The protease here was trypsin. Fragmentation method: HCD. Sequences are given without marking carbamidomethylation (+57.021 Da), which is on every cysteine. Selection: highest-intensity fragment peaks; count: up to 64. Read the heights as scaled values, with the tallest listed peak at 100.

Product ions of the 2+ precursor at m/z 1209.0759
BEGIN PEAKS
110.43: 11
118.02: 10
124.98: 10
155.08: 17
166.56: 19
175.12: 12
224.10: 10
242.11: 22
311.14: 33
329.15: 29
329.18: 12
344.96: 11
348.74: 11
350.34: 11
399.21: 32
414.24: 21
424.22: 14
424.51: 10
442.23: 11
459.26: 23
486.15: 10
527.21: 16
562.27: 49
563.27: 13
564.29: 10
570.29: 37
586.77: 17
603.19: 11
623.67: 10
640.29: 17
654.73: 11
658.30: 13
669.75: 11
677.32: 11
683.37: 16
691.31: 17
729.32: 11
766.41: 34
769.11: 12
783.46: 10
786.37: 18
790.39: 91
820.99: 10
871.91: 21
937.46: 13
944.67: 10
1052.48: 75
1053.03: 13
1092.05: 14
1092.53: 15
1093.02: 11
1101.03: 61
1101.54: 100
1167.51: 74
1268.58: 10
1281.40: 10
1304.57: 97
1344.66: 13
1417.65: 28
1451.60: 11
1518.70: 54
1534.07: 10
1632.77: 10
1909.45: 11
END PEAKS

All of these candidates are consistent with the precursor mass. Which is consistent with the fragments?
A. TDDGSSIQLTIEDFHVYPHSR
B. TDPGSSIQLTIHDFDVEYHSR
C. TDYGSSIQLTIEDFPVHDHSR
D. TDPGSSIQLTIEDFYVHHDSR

Answer: B, TDPGSSIQLTIHDFDVEYHSR.

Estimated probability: 99%
Fragment assignments: 155.08 = PG internal; 175.12 = y1; 224.10 = PGS-18 internal; 242.11 = PGS internal; 329.15 = PGSS internal; 329.18 = SIQ internal; 399.21 = y3; 442.23 = PGSSI internal; 527.21 = b6-18; 562.27 = y4; 570.29 = PGSSIQ internal; 640.29 = b7-18; 658.30 = b7; 691.31 = y5; 786.37 = b8; 790.39 = y6; 871.91 = y14-17^2; 1052.48 = y8; 1092.53 = y19-17^2; 1101.03 = y19^2; 1101.54 = y19^2 13C; 1167.51 = y9; 1304.57 = y10; 1417.65 = y11; 1518.70 = y12